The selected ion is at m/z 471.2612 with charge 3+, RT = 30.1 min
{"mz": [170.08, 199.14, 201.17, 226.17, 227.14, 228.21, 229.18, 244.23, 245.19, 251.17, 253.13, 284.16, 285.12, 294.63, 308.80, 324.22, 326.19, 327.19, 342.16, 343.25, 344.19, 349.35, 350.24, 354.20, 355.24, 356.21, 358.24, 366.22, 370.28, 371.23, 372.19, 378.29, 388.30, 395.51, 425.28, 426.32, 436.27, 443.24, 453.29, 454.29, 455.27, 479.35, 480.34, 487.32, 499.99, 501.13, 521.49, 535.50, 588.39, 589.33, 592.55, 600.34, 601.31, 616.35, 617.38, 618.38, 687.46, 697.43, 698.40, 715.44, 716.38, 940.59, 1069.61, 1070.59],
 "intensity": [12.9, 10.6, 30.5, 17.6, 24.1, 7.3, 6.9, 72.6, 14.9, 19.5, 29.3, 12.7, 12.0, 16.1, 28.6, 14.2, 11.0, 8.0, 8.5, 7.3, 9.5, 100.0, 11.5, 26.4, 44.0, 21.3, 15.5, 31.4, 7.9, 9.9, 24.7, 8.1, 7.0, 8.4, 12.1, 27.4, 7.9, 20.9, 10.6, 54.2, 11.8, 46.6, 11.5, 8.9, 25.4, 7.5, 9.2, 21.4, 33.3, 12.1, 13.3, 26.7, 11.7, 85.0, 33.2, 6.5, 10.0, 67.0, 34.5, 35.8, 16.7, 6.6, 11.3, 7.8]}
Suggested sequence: DIHLHVPEGAVPK 0.99
Modifications: none; Calculated monoisotopic mass: 1410.7619 Da; Precursor error: -0.1 ppm; Share of listed intensity explained: 63%; Bond coverage: 9 of 12; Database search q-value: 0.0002; Neutral mass: 1410.762 Da
Peak assignments: 201.17 -> a2; 226.17 -> y2-H2O; 227.14 -> y2-NH3; 229.18 -> b2; 244.23 -> y2; 349.35 -> y7 2+; 358.24 -> b6 2+; 366.22 -> b3; 395.51 -> y11 3+; 453.29 -> y5-H2O; 454.29 -> y5-NH3; 455.27 -> y5-NH3 M+1; 479.35 -> b4; 480.34 -> b4 M+1; 499.99 -> b9 2+; 535.50 -> b10 2+; 588.39 -> a5; 592.55 -> y11 2+; 600.34 -> y6; 601.31 -> y6 M+1; 616.35 -> b5; 617.38 -> b5 M+1; 697.43 -> y7; 698.40 -> y7 M+1; 715.44 -> b6; 716.38 -> b6 M+1; 1069.61 -> b10; 1070.59 -> b10 M+1

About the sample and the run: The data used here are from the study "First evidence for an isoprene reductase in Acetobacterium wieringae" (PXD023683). Sample details: organism: enrichment culture (Acetobacterium wieringae and Comamonas sp.); material: cells; medium: H2/bicarbonate minimal medium; treatment: no isoprene; time: 10 days. Enzymatic digestion was performed using trypsin. MS/MS on Orbitrap Fusion Lumos, fragmentation by HCD. MS2 resolution: low (0.5 m/z tolerance).